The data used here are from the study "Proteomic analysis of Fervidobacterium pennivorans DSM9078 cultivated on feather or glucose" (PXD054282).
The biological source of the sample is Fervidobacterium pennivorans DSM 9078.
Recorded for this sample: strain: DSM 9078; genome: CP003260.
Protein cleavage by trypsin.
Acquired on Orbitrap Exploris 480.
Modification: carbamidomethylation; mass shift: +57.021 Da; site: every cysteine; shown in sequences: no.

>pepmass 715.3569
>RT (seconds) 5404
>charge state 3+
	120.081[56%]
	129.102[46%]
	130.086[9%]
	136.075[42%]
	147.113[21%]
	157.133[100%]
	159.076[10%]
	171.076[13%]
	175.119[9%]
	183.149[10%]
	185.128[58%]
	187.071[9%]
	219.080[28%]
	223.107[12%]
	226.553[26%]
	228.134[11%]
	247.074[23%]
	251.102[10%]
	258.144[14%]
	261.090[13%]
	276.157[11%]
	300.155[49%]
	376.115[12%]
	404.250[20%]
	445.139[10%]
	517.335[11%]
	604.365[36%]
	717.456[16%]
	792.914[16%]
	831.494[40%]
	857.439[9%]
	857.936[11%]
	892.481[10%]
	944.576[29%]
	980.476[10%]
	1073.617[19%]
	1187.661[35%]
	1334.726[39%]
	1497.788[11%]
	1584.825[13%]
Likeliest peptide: LADMESYFNELNISLKEK (0.99)
Chemical formula: C95H150N22O32S
Mass error: -0.9 ppm
Intensity explained: 92%
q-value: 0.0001
Neutral mass: 2143.049 Da
Order not fixed by the main ion series: L1-A2
Assignments: a2 (157.133); b2 (185.128); Imm-F (120.081); b3 (300.155); y1-H2O (129.102); Imm-Y (136.075); y7 (831.494); y11 (1334.726); y5 (604.365); y10 (1187.661); y8 (944.576); internal DM-CO (219.080); internal DM (247.074); y1 (147.113); y3 (404.250); y9 (1073.617); y13^2 (792.914); y6 (717.456); y2-H2O (258.144); internal ME (261.090); y13 (1584.825); internal SY-CO (223.107); internal DME (376.115); y12 (1497.788); y2 (276.157); y4 (517.335); y14^2 isotope (857.936); internal LN (228.134); internal AD-CO (159.076); internal SY (251.102); y16^2 (980.476); internal AD (187.071); y1-NH3 (130.086); y14^2 (857.439)